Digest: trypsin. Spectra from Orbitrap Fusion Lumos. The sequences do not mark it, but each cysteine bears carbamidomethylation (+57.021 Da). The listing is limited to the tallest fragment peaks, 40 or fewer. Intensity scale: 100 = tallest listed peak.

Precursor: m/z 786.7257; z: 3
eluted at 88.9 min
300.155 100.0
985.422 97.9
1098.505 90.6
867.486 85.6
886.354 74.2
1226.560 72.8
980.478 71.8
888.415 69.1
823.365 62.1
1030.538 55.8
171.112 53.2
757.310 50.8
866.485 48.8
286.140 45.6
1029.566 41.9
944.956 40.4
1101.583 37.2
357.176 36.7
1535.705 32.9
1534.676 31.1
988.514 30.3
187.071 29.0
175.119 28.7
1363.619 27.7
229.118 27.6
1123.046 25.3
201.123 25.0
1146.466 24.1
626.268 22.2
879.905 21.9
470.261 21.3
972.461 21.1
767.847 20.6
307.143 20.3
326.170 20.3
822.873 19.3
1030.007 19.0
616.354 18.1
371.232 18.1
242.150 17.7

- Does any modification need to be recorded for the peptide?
  Modifications to report: none.

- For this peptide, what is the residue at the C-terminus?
  R (arginine).

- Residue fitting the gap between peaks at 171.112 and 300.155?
  Subtraction gives 129.043, which matches the residue mass of glutamate (E) (129.043).

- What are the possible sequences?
  LGEVALLQGNHQIVEMCYQR
How sure: 0.99

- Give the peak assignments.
  300.155 (b_3) | 985.422 (y_7) | 1098.505 (y_8) | 886.354 (y_6) | 1226.560 (y_9) | 980.478 (y_16^2+) | 888.415 (y_14^2+) | 823.365 (y_13-17^2+) | 171.112 (b_2) | 757.310 (y_5) | 286.140 (internal GEV) | 944.956 (y_15^2+) | 357.176 (internal GEVA) | 1534.676 (y_12) | 187.071 (internal GE) | 175.119 (y_1) | 1363.619 (y_10) | 229.118 (internal EV) | 1123.046 (y_19^2+) | 201.123 (internal EV-28) | 626.268 (y_4) | 879.905 (y_14-17^2+) | 470.261 (b_5) | 767.847 (y_12^2+) | 822.873 (y_13-18^2+) | 1030.007 (y_17^2+) | 242.150 (internal LQ)

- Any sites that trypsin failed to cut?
  Missed cleavages: none.

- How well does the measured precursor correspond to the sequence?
  Calculation gives m/z 786.7280, hence an error of -2.9 ppm.

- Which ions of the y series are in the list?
  y1, y4, y5, y6, y7, y8, y9, y10, y12, y14, y15, y16, y17 and y19.